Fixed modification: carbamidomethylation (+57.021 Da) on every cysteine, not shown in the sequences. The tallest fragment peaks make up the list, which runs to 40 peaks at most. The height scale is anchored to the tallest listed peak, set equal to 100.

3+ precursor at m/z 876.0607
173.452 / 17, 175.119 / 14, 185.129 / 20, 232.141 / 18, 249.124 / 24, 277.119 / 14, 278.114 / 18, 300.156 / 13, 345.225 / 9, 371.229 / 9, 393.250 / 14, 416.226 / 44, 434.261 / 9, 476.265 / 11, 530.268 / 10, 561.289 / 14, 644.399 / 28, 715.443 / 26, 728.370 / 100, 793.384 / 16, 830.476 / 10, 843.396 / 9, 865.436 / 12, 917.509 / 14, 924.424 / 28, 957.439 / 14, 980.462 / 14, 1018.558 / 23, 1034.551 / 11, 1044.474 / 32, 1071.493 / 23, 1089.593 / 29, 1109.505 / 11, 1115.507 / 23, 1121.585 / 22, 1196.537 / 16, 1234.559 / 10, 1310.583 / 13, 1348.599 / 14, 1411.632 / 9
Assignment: LEAHN(deam)GGLMFYNYASNDPTNPSGR
Match probability: 85%
Close rivals: another sequence or form [15%]
Modifications: deamidation on N5 | Elemental formula: C113H164N32O39S | Calculated monoisotopic mass: 2625.1554 Da | Share of listed intensity explained: 49% | Bonds covered: 14 of 23 | From protein: Autotransporter beta-domain protein (HMPREF0397_1283, D5RDJ8) | Residues: 864-887 | Taxon: Fusobacterium nucleatum | Precursor neutral mass: 2625.160 Da | Order not shown by the fragments: L1-L8, P18-T19, P21-S22
Interpreted peaks:
- y1+, 175.119
- y2+, 232.141
- internal YN, 278.114
- y4+, 416.226
- y5+, 530.268
- y7+, 728.370
- b8+, 793.384
- y8+, 843.396
- b9+, 924.424
- y9+, 957.439
- y10+, 1044.474
- b10+, 1071.493
- y11+, 1115.507
- b11+, 1234.559
- b12+, 1348.599

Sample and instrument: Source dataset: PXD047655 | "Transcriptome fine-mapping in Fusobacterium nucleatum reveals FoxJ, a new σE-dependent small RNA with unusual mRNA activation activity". Sampled organism(s): Fusobacterium nucleatum subsp. nucleatum ATCC 23726. The sample: strain: ATCC 23726; material: cells; genome: NZ_CP028109.1. enzyme=trypsin. The fragmentation method was HCD, and the measurements were made on Orbitrap Fusion.